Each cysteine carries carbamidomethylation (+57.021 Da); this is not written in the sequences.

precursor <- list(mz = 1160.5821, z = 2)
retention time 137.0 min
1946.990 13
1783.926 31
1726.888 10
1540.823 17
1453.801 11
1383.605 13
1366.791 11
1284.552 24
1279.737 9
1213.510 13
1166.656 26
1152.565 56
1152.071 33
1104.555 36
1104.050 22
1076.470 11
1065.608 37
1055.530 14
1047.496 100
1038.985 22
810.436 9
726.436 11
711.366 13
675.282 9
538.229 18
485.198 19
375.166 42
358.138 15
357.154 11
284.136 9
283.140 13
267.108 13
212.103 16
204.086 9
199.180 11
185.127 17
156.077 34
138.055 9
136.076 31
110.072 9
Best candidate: LLPGQSDLLVAHNTWNNYQH
Match confidence: 99%
Modifications: none | Elemental formula: C104H154N30O31 | Calculated mass: 2319.1396 Da | Precursor mass error: +4.3 ppm | Intensity explained: 59% | Backbone bonds with an ion: 10 of 19 | From protein: Putative phospholipase B-like 2 (PLBD2, Q8NHP8) | Species: Homo sapiens | Measured neutral mass: 2319.150 Da | Residues the ladder does not order: P3-D7, N13-W15, N16-Y18
Explained peaks:
1946.990 13 <none>
1783.926 31 <none>
1726.888 10 <none>
1540.823 17 <none>
1453.801 11 <none>
1383.605 13 <y11>
1366.791 11 <none>
1284.552 24 <y10>
1279.737 9 <none>
1213.510 13 <y9>
1166.656 26 <none>
1152.565 56 <prec-NH3++ M+1>
1152.071 33 <prec-NH3++>
1104.555 36 <y19++ M+1>
1104.050 22 <y19++>
1076.470 11 <y8>
1065.608 37 <none>
1055.530 14 <none>
1047.496 100 <y18++>
1038.985 22 <y18-NH3++>
810.436 9 <none>
726.436 11 <none>
711.366 13 <b7>
675.282 9 <y5>
538.229 18 <none>
485.198 19 <internal PGQSD>
375.166 42 <none>
358.138 15 <none>
357.154 11 <none>
284.136 9 <y2>
283.140 13 <internal PGQ>
267.108 13 <y2-NH3>
212.103 16 <none>
204.086 9 <none>
199.180 11 <a2>
185.127 17 <none>
156.077 34 <y1>
138.055 9 <none>
136.076 31 <immonium Y>
110.072 9 <immonium H>

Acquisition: Species: Homo sapiens. Sample details: material: FFPE prostate tissue; extract: whole cell protein extract; method: super-SILAC spike-in, SAX fractionation, Q Exactive. Peptide fragmentation: HCD.